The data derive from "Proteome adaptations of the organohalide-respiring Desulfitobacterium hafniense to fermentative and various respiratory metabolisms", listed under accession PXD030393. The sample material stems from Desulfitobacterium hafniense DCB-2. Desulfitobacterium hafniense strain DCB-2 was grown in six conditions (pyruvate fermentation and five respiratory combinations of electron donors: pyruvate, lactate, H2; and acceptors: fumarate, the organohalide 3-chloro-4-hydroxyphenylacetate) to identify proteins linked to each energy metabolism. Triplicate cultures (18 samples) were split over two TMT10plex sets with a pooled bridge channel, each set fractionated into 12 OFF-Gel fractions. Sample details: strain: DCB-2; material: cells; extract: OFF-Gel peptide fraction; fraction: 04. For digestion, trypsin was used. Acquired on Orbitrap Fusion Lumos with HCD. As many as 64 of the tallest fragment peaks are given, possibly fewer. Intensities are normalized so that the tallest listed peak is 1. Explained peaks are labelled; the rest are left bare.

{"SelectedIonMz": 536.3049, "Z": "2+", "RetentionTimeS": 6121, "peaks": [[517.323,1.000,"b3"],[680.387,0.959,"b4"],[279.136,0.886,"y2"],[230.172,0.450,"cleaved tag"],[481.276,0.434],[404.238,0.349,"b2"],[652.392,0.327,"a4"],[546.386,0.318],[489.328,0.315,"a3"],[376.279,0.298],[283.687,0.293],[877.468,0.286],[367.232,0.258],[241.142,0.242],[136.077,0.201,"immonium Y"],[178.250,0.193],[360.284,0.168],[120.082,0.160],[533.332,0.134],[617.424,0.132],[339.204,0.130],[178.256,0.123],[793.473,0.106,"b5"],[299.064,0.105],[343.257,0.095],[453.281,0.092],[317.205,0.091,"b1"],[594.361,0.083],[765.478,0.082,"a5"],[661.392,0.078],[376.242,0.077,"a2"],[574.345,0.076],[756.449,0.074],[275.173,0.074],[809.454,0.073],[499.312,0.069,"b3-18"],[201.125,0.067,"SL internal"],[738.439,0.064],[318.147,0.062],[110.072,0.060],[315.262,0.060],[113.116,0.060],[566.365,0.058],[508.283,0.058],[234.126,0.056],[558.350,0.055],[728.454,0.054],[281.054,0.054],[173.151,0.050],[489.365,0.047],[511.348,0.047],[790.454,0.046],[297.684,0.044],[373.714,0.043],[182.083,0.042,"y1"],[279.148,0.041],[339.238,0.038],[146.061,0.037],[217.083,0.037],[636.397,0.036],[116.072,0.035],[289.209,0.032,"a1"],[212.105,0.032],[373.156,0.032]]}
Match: (tmt)-SSLYIPY
ID confidence: 95%
Other candidates: n/a
PTMs: a TMT 6/10/11-plex tag on the N-terminus | Formula: C49[13C]4H79N8[15N]O14 | Monoisotopic mass: 1070.5851 Da | Intensity explained: 50% | Bonds covered: 6 of 6 | Protein: Macrolide export ATP-binding/permease protein MacB (Dhaf_1552, B8FP77) | Location: 200-206 | Precursor neutral mass: 1070.595 Da | Termini: one end was not made by the enzyme